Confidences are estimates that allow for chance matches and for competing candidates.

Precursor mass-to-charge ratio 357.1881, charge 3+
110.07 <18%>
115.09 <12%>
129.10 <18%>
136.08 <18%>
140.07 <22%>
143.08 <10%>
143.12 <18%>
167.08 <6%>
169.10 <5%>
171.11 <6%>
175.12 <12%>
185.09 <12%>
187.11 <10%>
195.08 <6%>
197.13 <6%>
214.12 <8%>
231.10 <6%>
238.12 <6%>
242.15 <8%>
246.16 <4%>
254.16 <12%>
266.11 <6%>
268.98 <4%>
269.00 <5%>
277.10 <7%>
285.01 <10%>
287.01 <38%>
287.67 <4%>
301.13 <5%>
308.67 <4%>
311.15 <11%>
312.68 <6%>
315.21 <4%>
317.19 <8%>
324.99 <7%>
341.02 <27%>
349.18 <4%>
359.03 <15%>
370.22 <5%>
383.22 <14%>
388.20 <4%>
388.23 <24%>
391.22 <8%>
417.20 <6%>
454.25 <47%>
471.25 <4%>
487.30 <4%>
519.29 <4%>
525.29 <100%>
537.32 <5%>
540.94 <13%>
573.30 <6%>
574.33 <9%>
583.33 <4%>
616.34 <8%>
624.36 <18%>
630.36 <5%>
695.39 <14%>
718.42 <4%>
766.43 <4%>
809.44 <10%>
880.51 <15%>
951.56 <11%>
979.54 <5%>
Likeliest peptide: VPWAGIGAMPA
Confidence in the match: 90%
Alternative assignments: none
Modified residues: none; Calculated mass: 1068.5426 Da; Cleavages seen: 5 of 10; Taxon: Homo sapiens
Peak labels:
454.25: b4
624.36: b6
383.22: b3
187.11: y2
197.13: b2
169.10: y2-H2O

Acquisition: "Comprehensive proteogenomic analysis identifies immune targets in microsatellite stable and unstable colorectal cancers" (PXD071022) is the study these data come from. The sample was obtained from Homo sapiens. Sample conditions: material: primary tumor tissue (colon); clinical group: colorectal adenocarcinoma; extract: HLA class I peptides (W6/32 immunoprecipitation). No digest: the peptides were measured without adding a protease. The experiment used Orbitrap Ascend as its mass spectrometer.